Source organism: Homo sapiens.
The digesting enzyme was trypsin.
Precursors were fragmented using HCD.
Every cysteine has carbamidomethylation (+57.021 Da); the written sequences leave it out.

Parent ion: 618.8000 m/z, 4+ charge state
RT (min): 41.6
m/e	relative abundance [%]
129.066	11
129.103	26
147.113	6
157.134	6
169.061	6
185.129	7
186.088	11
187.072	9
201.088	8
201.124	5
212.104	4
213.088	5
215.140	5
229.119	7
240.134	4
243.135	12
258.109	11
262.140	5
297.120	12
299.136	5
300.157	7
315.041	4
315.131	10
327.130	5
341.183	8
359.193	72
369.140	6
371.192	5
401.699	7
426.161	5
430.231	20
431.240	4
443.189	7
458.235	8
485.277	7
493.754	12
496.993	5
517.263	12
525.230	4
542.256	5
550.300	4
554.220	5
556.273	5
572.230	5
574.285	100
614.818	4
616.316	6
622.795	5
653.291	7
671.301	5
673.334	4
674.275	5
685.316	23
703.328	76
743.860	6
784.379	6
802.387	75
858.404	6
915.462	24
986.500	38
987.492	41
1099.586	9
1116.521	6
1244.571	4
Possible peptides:
1) KLAGDMGELALEGAEGQVEGSAPDK	99%
Mods: none
Chemical formula: C103H170N28O40S
Calculated monoisotopic mass: 2471.1850 Da
Precursor mass error: -5.7 ppm
Backbone bonds with an ion: 16 of 24
Species: Homo sapiens
Observed mass: 2471.171 Da
Ions assigned: 129.07 internal-AG, 129.10 y_1-H2O, 147.11 y_1, 157.13 internal-LA-CO, 169.06 internal-GE-H2O, 185.13 internal-LA, 186.09 internal-GQ, 187.07 internal-GE, 201.09 internal-AE, 201.12 internal-VE-CO, 213.09 internal-PD, 215.14 internal-EL-CO, 229.12 internal-VE, 243.14 internal-EL, 258.11 internal-EGA, 262.14 y_2, 297.12 internal-EGQ-H2O, 300.16 internal-GEL, 315.13 internal-EGQ, 341.18 y_3-H2O, 359.19 y_3, 371.19 internal-GELA, 430.23 y_4, 458.24 b_9++, 485.28 b_5, 493.75 b_10++, 517.26 y_5, 550.30 b_11++, 556.27 y_6-H2O, 574.29 y_6, 614.82 b_12++, 616.32 b_6, 622.80 y_13++, 673.33 b_7, 685.32 y_7-H2O, 703.33 y_7, 743.86 y_15++, 802.39 b_8, 915.46 b_9, 986.50 b_10, 1099.59 b_11, 1116.52 y_11, 1244.57 y_13